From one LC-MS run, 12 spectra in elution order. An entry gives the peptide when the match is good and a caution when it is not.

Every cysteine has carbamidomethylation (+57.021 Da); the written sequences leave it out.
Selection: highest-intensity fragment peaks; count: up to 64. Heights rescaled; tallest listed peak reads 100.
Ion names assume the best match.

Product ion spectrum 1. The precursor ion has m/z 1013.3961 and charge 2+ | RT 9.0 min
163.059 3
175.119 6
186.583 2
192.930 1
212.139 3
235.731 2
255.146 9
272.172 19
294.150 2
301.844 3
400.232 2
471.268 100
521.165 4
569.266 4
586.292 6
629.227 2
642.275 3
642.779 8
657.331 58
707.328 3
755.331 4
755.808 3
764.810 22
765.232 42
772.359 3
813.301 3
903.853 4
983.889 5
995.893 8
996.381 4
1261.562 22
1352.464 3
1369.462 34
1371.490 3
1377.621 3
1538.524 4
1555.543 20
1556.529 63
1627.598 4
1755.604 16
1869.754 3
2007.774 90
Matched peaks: 175.119 y_1 | 255.146 y_2-NH3 | 272.172 y_2 | 400.232 y_3 | 471.268 y_4 | 521.165 b_4 | 569.266 y_5-NH3 | 586.292 y_5 | 657.331 y_6 | 755.331 y_7-NH3 | 765.232 b_6 | 772.359 y_7 | 1261.562 y_12 | 1369.462 b_12 | 1555.543 b_14
Peptide call: GYYDEDSHGHADADAQPR, carrying a sodium ion in place of a proton (+21.982 Da) at an undetermined site (90%)

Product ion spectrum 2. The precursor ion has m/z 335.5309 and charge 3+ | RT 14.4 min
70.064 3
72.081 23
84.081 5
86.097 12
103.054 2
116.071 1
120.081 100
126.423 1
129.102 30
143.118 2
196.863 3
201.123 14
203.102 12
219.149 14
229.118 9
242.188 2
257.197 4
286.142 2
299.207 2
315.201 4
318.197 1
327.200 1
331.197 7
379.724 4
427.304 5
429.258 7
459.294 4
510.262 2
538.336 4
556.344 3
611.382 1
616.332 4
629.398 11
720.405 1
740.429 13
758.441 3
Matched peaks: 70.064 imm P | 72.081 imm V | 84.081 imm K-NH3 | 86.097 imm L/I | 120.081 imm F | 201.123 VE-CO internal | 203.102 y_2 | 219.149 a_2 | 229.118 VE internal | 242.188 LK internal | 257.197 KK internal | 286.142 VEG internal | 299.207 GLK internal | 315.201 y_6^2 | 331.197 y_3 | 379.724 y_7^2 | 427.304 GLKK internal | 429.258 y_8^2 | 459.294 y_4 | 611.382 y_6-H2O | 629.398 y_6 | 740.429 y_7-H2O | 758.441 y_7
Peptide call: FVEGLKKPS (99%)
Residues whose order the peaks leave open: G4-L5, P8-S9

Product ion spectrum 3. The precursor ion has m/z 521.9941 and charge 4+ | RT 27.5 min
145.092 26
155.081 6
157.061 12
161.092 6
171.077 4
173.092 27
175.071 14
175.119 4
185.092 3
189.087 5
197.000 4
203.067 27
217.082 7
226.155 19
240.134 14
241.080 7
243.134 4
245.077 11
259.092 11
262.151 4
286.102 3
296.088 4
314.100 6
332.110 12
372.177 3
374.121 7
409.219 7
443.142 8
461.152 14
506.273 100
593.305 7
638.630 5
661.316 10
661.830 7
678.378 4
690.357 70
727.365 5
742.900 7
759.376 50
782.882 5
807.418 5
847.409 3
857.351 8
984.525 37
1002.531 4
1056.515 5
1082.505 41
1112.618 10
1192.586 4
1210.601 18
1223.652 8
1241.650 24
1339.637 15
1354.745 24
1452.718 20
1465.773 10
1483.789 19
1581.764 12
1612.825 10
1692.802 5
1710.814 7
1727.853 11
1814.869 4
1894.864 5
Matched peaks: 155.081 b_2-H2O | 161.092 TS-CO internal | 171.077 TS-H2O internal | 173.092 b_2 | 175.071 SD-CO internal | 175.119 y_1 | 185.092 PS internal | 189.087 TS internal | 203.067 SD internal | 217.082 DE-CO internal | 226.155 KP internal | 241.080 EE-H2O internal | 243.134 EI internal | 245.077 DE internal | 259.092 EE internal | 262.151 y_2 | 314.100 SDE-H2O internal | 332.110 SDE internal | 372.177 EEI internal | 374.121 DEE internal | 409.219 y_3 | 461.152 SDEE internal | 506.273 y_4 | 593.305 y_5 | 661.316 y_11-H2O^2 | 690.357 y_6 | 759.376 y_7-H3PO4 | 782.882 y_13-NH3^2 | 857.351 y_7 | 984.525 y_9-H3PO4 | 1082.505 y_9 | 1112.618 y_10-H3PO4 | 1192.586 y_10-H2O | 1210.601 y_10 | 1339.637 y_11 | 1354.745 y_12-H3PO4 | 1452.718 y_12 | 1483.789 y_13-H3PO4 | 1581.764 y_13 | 1612.825 y_14-H3PO4 | 1692.802 y_14-H2O | 1710.814 y_14 | 1727.853 y_15-H3PO4 | 1894.864 y_16-H2O
Peptide call: ATSDEEIEKPKS[Phospho]PSPFSR (98%)
Residues whose order the peaks leave open: A1-T2, S3-D4, P10-K11

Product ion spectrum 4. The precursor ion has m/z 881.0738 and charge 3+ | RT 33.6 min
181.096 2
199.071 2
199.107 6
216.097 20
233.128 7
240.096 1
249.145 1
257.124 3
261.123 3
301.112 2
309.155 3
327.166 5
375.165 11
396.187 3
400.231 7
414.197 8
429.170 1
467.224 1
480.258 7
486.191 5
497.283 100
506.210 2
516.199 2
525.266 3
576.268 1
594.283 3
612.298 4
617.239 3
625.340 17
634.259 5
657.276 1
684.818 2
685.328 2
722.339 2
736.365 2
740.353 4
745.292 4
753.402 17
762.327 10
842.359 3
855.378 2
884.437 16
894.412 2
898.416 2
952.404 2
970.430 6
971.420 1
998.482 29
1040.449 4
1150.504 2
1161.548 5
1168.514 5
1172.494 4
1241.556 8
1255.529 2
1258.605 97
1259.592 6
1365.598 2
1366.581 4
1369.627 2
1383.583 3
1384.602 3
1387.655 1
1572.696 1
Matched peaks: 181.096 PT-H2O internal | 199.071 b_2-NH3 | 199.107 PT internal | 216.097 b_2 | 233.128 PY-CO internal | 249.145 y_4^2 | 257.124 QQ internal | 261.123 PY internal | 301.112 N[Deamidated]GQ internal | 309.155 QPT-H2O internal | 327.166 QPT internal | 375.165 PYN internal | 396.187 b_4-H2O | 400.231 y_3 | 414.197 b_4 | 429.170 N[Deamidated]GQQ internal | 480.258 y_4-NH3 | 497.283 y_4 | 506.210 PYNM internal | 525.266 PTPTQ internal | 594.283 b_6-H2O | 612.298 b_6 | 625.340 y_5 | 722.339 b_7-H2O | 736.365 y_6-NH3 | 740.353 b_7 | 753.402 y_6 | 762.327 PYNMQQ internal | 884.437 y_7 | 898.416 b_9 | 998.482 y_8 | 1161.548 y_9 | 1258.605 y_10 | 1365.598 b_14-H2O | 1366.581 b_14-NH3 | 1369.627 y_11-NH3
Peptide call: SQPTPTQSAGN[Deamidated]GQQPYNMQQPPQR (70%); else SQPTPTQSAGNGQQ[Deamidated]PYNMQQPPQR (15%)

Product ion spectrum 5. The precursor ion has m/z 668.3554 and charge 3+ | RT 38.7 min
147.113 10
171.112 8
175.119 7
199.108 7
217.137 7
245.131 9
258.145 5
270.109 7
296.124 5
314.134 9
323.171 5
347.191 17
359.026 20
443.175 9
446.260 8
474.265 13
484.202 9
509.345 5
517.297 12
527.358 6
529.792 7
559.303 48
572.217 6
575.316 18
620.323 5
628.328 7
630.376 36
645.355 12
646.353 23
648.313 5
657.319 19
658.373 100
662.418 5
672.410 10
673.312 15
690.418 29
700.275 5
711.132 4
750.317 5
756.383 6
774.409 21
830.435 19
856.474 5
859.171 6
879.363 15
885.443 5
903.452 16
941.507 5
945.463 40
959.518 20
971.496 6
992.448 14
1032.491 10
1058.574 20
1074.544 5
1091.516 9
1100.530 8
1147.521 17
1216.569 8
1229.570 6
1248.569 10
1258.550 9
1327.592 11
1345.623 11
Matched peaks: 147.113 y_1 | 258.145 y_2-H2O | 270.109 PN[Deamidated]G internal | 347.191 y_3 | 446.260 y_4 | 484.202 PN[Deamidated]GVD internal | 509.345 b_5-H2O | 517.297 y_5 | 527.358 b_5 | 529.792 b_10^2 | 628.328 y_6-NH3 | 645.355 y_6 | 648.313 y_13-H2O^2 | 657.319 y_13^2 | 662.418 a_6 | 672.410 b_6-H2O | 690.418 b_6 | 756.383 y_7-NH3 | 830.435 y_8 | 941.507 b_9-H2O | 945.463 y_9 | 959.518 b_9 | 1216.569 y_12
Peptide call: KLLATYPN[Deamidated]GVDGQQAVAEK (98%)
Residues whose order the peaks leave open: K1-T5, N8-G9, G12-Q13, A17-E18

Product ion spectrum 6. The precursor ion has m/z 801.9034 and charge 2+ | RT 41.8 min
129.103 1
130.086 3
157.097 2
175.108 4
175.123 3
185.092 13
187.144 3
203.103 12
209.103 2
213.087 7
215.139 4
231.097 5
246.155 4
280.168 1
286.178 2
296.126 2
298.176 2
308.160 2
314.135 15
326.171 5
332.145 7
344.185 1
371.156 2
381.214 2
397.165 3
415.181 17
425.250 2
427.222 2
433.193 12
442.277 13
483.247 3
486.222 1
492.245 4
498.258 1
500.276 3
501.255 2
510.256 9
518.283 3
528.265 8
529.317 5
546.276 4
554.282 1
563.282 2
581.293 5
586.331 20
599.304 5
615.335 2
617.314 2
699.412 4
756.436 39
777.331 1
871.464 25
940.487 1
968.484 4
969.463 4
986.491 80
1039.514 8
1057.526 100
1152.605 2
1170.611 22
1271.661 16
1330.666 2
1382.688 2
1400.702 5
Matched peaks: 175.108 a_2 | 185.092 b_2-H2O | 187.144 TL-CO internal | 203.103 b_2 | 213.087 TE-H2O internal | 215.139 TL internal | 231.097 TE internal | 246.155 y_2 | 286.178 TLA internal | 314.135 b_3-H2O | 332.145 b_3 | 415.181 b_4-H2O | 425.250 y_4-NH3 | 433.193 b_4 | 442.277 y_4 | 518.283 a_5 | 528.265 b_5-H2O | 546.276 b_5 | 586.331 y_6 | 599.304 b_6-H2O | 617.314 b_6 | 699.412 y_7 | 756.436 y_8 | 871.464 y_9 | 968.484 y_10-H2O | 969.463 y_10-NH3 | 986.491 y_10 | 1039.514 y_11-H2O | 1057.526 y_11 | 1152.605 y_12-H2O | 1170.611 y_12 | 1271.661 y_13 | 1382.688 y_14-H2O | 1400.702 y_14
Peptide call: TTETLAN[Deamidated]DGLGSPVAR (99%)
Residues whose order the peaks leave open: G11-S12, P13-V14, A15-R16

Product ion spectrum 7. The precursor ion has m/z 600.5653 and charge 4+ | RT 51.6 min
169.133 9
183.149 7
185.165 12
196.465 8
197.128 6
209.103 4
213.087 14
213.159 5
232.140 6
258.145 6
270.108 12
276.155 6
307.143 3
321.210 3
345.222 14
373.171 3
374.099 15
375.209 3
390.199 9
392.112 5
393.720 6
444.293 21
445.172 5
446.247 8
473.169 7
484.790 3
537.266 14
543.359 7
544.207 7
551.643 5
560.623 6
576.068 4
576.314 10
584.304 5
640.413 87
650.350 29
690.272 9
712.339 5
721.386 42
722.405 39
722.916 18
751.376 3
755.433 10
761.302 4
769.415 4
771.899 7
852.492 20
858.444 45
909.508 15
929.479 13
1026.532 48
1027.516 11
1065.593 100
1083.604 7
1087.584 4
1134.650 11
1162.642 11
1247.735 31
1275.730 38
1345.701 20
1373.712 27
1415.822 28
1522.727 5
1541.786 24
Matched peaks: 209.103 AH internal | 258.145 y_2-H2O | 276.155 y_2 | 373.171 y_3-NH3 | 375.209 b_3 | 390.199 y_3 | 393.720 b_7^2 | 446.247 b_4 | 537.266 y_4 | 576.068 p-H3PO4^4 | 650.350 y_5 | 721.386 y_6 | 722.405 b_14-H3PO4^2 | 769.415 b_7-NH3 | 858.444 y_7 | 929.479 y_8 | 1026.532 y_9 | 1065.593 b_10-H3PO4 | 1162.642 b_11-H3PO4 | 1275.730 b_12-H3PO4 | 1345.701 a_12 | 1373.712 b_12 | 1541.786 b_14
Peptide call: RFAAPSRPLS[Phospho]PLPAHALFNEK (65%)

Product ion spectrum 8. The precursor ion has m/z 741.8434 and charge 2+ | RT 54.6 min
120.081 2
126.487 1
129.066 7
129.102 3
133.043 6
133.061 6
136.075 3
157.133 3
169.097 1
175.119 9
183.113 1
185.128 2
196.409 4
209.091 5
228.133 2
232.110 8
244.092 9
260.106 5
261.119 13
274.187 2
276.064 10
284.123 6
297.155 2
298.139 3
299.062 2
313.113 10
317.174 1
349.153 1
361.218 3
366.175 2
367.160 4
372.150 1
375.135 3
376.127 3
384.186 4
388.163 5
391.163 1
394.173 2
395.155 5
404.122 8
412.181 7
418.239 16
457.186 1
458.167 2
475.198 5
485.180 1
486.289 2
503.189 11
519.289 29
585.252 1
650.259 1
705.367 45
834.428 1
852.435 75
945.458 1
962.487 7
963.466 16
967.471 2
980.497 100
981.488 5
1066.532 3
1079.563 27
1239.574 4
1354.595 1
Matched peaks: 120.081 imm F | 129.066 b_2 | 133.043 imm C(cam) | 175.119 y_1 | 228.133 VQ internal | 232.110 CV-CO internal | 244.092 b_3 | 260.106 CV internal | 274.187 y_2 | 276.064 DC internal | 361.218 y_3 | 375.135 DCV internal | 376.127 a_4 | 388.163 CVQ internal | 404.122 b_4 | 418.239 y_4 | 475.198 a_5 | 485.180 b_5-H2O | 503.189 b_5 | 519.289 y_5 | 705.367 y_6 | 834.428 y_7-H2O | 852.435 y_7 | 962.487 y_8-H2O | 963.466 y_8-NH3 | 980.497 y_8 | 1079.563 y_9
Peptide call: GADCVQFWTGSVR (99%)
Residues whose order the peaks leave open: G1-A2

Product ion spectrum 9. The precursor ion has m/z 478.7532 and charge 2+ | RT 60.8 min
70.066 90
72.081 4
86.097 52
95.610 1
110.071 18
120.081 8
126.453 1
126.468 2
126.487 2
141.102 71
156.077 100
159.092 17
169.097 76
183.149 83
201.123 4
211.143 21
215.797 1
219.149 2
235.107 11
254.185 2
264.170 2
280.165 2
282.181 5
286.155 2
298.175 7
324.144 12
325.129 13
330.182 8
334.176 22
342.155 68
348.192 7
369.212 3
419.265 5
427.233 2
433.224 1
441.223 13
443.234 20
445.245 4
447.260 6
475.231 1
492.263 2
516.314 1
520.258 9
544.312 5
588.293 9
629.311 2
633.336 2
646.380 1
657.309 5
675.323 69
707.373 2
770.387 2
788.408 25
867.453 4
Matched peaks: 70.066 imm P | 72.081 imm V | 86.097 imm L/I | 110.071 imm H | 120.081 imm F | 141.102 a_2 | 156.077 y_1 | 159.092 imm W | 169.097 b_2 | 183.149 PI-CO internal | 201.123 IS internal | 211.143 PI internal | 235.107 SF internal | 254.185 a_3 | 264.170 b_3-H2O | 280.165 PIS-H2O internal | 282.181 b_3 | 286.155 VW internal | 298.175 PIS internal | 324.144 y_2-H2O | 330.182 ISF-H2O internal | 334.176 SFV internal | 342.155 y_2 | 348.192 ISF internal | 369.212 b_4 | 433.224 FVW internal | 441.223 y_3 | 443.234 y_7^2 | 445.245 PISF internal | 447.260 ISFV internal | 520.258 SFVW internal | 544.312 PISFV internal | 588.293 y_4 | 657.309 y_5-H2O | 675.323 y_5 | 788.408 y_6 | 867.453 y_7-H2O
Peptide call: APISFVWH (99%)
Residues whose order the peaks leave open: none

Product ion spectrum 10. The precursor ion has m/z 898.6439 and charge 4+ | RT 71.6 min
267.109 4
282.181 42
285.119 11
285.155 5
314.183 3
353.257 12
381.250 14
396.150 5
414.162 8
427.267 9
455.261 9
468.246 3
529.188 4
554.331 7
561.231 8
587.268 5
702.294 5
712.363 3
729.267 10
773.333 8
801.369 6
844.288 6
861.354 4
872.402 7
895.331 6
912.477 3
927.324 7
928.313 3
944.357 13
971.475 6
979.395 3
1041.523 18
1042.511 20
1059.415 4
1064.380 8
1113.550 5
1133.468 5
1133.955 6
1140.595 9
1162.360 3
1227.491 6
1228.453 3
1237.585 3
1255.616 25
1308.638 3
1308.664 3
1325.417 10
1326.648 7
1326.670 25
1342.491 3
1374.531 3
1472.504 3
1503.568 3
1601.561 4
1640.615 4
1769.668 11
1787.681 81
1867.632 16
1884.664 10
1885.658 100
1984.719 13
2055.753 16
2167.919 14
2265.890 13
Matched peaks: 267.109 y_2-H2O | 282.181 API internal | 285.119 y_2 | 285.155 b_4 | 381.250 PIAV internal | 396.150 y_3-H2O | 414.162 y_3 | 427.267 a_6 | 455.261 b_6 | 529.188 y_4 | 554.331 b_7 | 561.231 PNSFD internal | 712.363 b_15^2 | 729.267 y_6 | 844.288 y_7 | 912.477 b_10 | 927.324 y_8-H3PO4 | 979.395 y_17-H3PO4^2 | 1041.523 b_11 | 1064.380 y_9-H3PO4 | 1140.595 b_12 | 1162.360 y_9 | 1255.616 b_13 | 1308.638 b_14-H2O | 1325.417 y_10 | 1326.648 b_14 | 1342.491 y_11-H3PO4 | 1787.681 y_15-H3PO4 | 1867.632 y_15-H2O | 1885.658 y_15 | 1984.719 y_16 | 2055.753 y_17 | 2167.919 y_19-H3PO4 | 2265.890 y_19
Peptide call: GGVAGLVDKDEVDAPIAVPNSFDYHT[Phospho]DAEDEHE (90%); else GGVAGLVDKDEVDAPIAVPNS[Phospho]FDYHTDAEDEHE (5%)
Localization is not certain.
Residues whose order the peaks leave open: G1-A4, G5-L6, D8-D10, P19-D23, H25-T26, A28-E29, H32-E33

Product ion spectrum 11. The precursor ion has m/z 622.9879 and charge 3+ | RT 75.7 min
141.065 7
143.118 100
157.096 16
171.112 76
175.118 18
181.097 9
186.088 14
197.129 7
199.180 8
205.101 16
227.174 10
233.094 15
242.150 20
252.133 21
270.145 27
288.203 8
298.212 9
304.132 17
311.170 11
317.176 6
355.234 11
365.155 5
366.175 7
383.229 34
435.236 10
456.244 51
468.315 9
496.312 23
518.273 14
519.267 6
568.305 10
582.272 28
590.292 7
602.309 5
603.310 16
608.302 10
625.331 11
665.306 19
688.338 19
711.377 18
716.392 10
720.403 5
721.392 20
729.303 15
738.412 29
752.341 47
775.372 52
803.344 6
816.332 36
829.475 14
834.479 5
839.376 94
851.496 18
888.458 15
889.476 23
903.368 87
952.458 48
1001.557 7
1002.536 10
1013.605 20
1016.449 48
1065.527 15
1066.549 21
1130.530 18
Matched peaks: 143.118 a_2 | 171.112 b_2 | 175.118 y_1 | 242.150 b_3 | 252.133 PTA-H2O internal | 270.145 PTA internal | 288.203 y_2 | 298.212 ALL internal | 365.155 y_5^2 | 383.229 PTAL internal | 435.236 b_5-H2O | 496.312 PTALL internal | 582.272 y_4 | 608.302 b_7-NH3 | 625.331 b_7 | 665.306 y_5-CH4SO | 720.403 b_8-H2O | 721.392 b_8-NH3 | 729.303 y_5 | 738.412 b_8 | 752.341 y_6-CH4SO | 816.332 y_6 | 834.479 b_9-NH3 | 839.376 y_7-CH4SO | 851.496 b_9 | 903.368 y_7 | 952.458 y_8-CH4SO | 1016.449 y_8
Peptide call: GLANPTALLLSSM[Oxidation]MM[Dioxidation]LR (40%); else GLANPTALLLSSM[Oxidation]M[Dioxidation]MLR (30%); else GLANPTALLLSSMM[Dioxidation]M[Oxidation]LR (15%)
Localization is not certain.

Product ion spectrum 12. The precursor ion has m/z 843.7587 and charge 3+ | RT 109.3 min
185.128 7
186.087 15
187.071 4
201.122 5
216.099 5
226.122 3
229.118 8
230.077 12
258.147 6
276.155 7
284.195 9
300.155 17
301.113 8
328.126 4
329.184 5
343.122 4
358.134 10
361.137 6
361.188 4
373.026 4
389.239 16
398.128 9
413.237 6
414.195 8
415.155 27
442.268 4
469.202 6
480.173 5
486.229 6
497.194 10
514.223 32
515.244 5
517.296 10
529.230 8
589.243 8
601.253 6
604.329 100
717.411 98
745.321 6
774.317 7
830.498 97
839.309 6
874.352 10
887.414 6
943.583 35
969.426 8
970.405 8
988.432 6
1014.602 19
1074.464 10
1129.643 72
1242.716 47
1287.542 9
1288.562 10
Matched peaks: 185.128 AL internal | 186.087 QG internal | 187.071 DA internal | 201.122 LS internal | 216.099 SQ internal | 229.118 LD internal | 230.077 b_2 | 258.147 y_2-H2O | 276.155 y_2 | 300.155 ALD internal | 301.113 N[Deamidated]QG internal | 358.134 b_3 | 361.137 SDSA internal | 389.239 y_3 | 398.128 b_4-NH3 | 413.237 LDAL internal | 414.195 LDGQ internal | 415.155 b_4 | 486.229 a_5 | 497.194 b_5-NH3 | 514.223 b_5 | 517.296 y_4 | 601.253 b_6 | 604.329 y_5 | 717.411 y_6 | 830.498 y_7 | 874.352 b_9 | 943.583 y_8 | 969.426 b_10-H2O | 970.405 b_10-NH3 | 1129.643 y_10 | 1242.716 y_11 | 1287.542 b_13
Peptide call: NN[Deamidated]QGVSDSALDGQLDALILSQLEK (70%); else N[Deamidated]NQGVSDSALDGQLDALILSQLEK (30%)
Localization is not certain.

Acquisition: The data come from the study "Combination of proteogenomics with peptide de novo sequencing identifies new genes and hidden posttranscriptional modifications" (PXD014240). The analysed material came from Sordaria macrospora. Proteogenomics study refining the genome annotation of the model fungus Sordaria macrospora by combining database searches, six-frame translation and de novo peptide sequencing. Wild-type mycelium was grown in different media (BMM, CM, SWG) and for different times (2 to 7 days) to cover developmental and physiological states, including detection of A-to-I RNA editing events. Sample details: strain: R19027 (wild type); genotype: wild type; genome: PRJNA391581; material: mycelium; time: 7 days; medium: BMM liquid medium; method: trypsin digestion, pH 8. Protein digestion was performed with trypsin.